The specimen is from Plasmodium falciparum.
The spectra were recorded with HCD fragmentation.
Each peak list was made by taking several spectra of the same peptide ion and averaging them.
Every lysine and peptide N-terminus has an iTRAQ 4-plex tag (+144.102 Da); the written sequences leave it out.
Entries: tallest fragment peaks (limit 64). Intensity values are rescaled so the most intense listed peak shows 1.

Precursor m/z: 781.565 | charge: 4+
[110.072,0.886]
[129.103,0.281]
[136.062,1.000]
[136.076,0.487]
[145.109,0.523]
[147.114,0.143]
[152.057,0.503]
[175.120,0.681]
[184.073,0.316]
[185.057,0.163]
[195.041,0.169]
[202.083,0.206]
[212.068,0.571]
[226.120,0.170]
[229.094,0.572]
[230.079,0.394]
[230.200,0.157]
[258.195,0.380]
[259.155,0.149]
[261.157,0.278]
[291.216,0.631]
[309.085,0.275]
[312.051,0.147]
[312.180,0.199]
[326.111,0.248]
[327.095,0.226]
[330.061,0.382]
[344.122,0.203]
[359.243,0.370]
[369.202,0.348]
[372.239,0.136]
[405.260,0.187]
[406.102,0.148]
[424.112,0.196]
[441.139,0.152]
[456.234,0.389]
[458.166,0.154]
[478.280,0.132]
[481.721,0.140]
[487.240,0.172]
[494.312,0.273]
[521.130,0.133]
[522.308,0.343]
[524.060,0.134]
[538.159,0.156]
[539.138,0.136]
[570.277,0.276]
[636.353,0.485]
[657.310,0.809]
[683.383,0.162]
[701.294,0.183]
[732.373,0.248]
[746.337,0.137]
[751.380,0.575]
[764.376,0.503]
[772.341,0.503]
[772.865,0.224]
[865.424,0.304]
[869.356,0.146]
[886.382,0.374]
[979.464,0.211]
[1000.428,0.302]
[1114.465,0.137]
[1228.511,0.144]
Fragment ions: 110.07 -> Imm-H; 136.08 -> Imm-Y; 145.11 -> tag ion; 175.12 -> y(1)+; 184.07 -> int. SN-H2O; 202.08 -> int. SN; 229.09 -> int. NN; 230.08 -> int. ND; 230.20 -> a(1)+; 258.20 -> b(1)+; 312.18 -> y(2)+; 344.12 -> int. NDN; 359.24 -> b(2)+; 369.20 -> y(3)+; 456.23 -> y(4)+; 458.17 -> int. NDNN; 494.31 -> a(3)+; 522.31 -> b(3)+; 570.28 -> y(5)+; 636.35 -> b(4)+; 657.31 -> y(6)+; 751.38 -> b(5)+; 772.34 -> y(7)+; 865.42 -> b(6)+; 869.36 -> y(8)-NH3+; 886.38 -> y(8)+; 979.46 -> b(7)+; 1000.43 -> y(9)+; 1114.47 -> y(10)+; 1228.51 -> y(11)+
Suggested sequence: ITYNDNNNDNNNDDDNNNNDSNSGHR
Confidence: 0.99
Formula: C115[13C]3H175N44[15N]O56
Monoisotopic mass: 3122.2300 Da
Explained intensity: 56%
Residues the ladder does not order: N8-D15